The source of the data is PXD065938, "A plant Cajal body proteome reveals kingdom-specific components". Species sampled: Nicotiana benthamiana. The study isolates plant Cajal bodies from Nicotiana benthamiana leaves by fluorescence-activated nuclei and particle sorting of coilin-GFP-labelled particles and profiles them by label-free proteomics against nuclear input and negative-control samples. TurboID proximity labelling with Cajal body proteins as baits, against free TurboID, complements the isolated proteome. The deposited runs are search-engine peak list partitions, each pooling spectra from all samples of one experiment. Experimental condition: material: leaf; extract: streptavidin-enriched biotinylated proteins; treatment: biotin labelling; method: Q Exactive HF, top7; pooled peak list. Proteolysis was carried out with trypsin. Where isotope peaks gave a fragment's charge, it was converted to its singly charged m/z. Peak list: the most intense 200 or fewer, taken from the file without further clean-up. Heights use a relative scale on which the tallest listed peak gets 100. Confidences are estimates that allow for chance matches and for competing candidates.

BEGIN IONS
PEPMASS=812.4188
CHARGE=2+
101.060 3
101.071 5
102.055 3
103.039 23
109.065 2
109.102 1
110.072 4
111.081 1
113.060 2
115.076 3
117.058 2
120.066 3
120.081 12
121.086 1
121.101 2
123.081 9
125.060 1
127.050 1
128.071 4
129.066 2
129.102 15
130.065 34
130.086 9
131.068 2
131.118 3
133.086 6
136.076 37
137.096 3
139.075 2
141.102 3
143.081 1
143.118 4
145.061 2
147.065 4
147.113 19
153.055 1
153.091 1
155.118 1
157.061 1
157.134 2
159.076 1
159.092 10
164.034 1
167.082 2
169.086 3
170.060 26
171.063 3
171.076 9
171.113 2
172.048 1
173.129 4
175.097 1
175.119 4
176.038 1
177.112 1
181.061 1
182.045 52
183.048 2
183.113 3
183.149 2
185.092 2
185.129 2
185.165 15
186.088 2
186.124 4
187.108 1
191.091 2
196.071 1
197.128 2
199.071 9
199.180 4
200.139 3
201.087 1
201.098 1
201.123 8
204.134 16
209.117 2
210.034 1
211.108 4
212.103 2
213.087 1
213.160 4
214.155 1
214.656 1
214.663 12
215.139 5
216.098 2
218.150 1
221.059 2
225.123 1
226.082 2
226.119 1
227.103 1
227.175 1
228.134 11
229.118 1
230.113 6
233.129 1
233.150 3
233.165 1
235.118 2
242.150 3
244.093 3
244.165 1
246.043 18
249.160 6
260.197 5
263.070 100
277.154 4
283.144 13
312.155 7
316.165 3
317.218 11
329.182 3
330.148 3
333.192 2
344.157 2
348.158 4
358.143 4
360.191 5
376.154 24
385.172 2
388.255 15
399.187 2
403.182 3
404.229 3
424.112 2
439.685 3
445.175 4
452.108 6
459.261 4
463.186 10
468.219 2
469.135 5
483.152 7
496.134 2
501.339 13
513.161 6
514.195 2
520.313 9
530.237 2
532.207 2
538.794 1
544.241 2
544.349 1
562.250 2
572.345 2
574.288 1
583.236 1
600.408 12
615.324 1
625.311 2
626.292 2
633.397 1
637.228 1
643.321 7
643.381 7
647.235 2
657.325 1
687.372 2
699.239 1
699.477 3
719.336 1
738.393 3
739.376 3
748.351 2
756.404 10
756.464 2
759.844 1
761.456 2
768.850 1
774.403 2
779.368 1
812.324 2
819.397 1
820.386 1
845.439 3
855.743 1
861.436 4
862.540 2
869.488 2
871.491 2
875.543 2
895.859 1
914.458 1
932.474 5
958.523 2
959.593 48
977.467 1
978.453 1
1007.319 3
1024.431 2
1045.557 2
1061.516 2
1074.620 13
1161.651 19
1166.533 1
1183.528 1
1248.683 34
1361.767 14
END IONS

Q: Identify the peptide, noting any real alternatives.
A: {"DM(+15.99)LSSDPYVVLALGK": "99%"}

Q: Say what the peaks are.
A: 147.11 is y1, 204.13 is y2, 317.22 is y3, 388.26 is y4, 501.34 is y5, 600.41 is y6, 699.48 is y7, 862.54 is y8, 959.59 is y9, 1074.62 is y10, 1161.65 is y11, 1248.68 is y12, 1361.77 is y13, 263.07 is b2, 376.15 is b3, 463.19 is b4, 1024.43 is b9, 129.10 is y1-H2O, 130.09 is y1-NH3, 186.12 is y2-H2O, 187.11 is y2-NH3, 199.07 is b2-CH4SO, 312.16 is b3-CH4SO, 358.14 is b3-H2O, 399.19 is b4-CH4SO, 445.18 is b4-H2O, 532.21 is b5-H2O, 647.24 is b6-H2O, 348.16 is a3, 143.12 is int. LG-CO, 157.13 is int. LA-CO, 171.11 is int. LG, 173.13 is int. LS-CO, 183.11 is int. LS-H2O, 185.09 is int. DP-CO, 185.13 is int. LA, 185.17 is int. VL-CO, 201.12 is int. LS, 213.09 is int. DP, 213.16 is int. VL, 242.15 is int. ALG, 360.19 is int. PYV, 403.18 is int. LSSD, 459.26 is int. PYVV, 572.35 is int. PYVVL, 643.38 is int. PYVVLA, 136.08 is imm. Y